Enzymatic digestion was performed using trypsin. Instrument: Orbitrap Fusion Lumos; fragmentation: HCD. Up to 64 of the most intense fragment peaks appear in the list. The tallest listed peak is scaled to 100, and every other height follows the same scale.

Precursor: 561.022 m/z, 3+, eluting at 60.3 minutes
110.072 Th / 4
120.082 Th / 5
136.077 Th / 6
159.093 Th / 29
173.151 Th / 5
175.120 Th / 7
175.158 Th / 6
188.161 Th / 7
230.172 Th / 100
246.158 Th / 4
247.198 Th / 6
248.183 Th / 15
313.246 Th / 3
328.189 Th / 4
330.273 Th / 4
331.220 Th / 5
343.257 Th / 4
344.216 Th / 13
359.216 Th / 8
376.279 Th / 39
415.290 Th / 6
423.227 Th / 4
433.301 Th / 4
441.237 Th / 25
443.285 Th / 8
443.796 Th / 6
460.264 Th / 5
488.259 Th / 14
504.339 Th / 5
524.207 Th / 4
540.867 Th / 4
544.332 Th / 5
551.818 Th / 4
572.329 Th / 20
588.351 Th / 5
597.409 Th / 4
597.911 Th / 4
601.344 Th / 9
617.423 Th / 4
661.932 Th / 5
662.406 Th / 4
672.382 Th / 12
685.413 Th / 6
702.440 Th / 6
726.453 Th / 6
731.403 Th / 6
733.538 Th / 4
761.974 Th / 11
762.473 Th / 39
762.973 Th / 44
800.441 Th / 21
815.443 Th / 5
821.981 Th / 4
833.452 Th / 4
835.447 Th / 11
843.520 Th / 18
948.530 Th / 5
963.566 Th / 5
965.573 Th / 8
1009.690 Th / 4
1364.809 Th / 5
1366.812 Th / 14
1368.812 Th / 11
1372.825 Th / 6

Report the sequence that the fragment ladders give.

The precursor at m/z 561.022, charge 3+, has a neutral mass of 1680.044 Da.

Stepping through the y ions from the C-terminus, beginning from water plus a proton (19.018):
y1 376.279: +357.261 = K(+229.16)
y2 733.538: +357.259 = K(+229.16)
y4 1009.690: +276.152 = a gap, perhaps L/I + Y
MH+ - last y ion: 671.36 = an unread stretch

b fragments, read from the N-terminus, starting with one proton (1.007):
b1 359.216: +358.209 = E with the terminal +229.16
b2 488.259: +129.043 = E
b3 601.344: +113.085 = L/I
b4 672.382: +71.038 = A
b5 835.447: +163.065 = Y
b6 948.530: +113.083 = L/I
From the last b ion up to MH+ less water: 714.51 = a gap consistent with K(+229.16) + K(+229.16)

Matched to [TMT6plex]-EELAYLK[TMT6plex]K[TMT6plex], 1680.043 Da calc. These steps cannot tell L from I.

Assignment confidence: 99%
Annotation:
immonium Y 136.077
whole tag 230.172
a1 331.220
b1 359.216
y1 376.279
a2 460.264
b2 488.259
y5 2+ 540.867
y6 2+ 597.409
y6 2+ iso1 597.911
b3 601.344
y7 2+ 661.932
b4 672.382
y2 733.538
b5 835.447
b6 948.530
y4 1009.690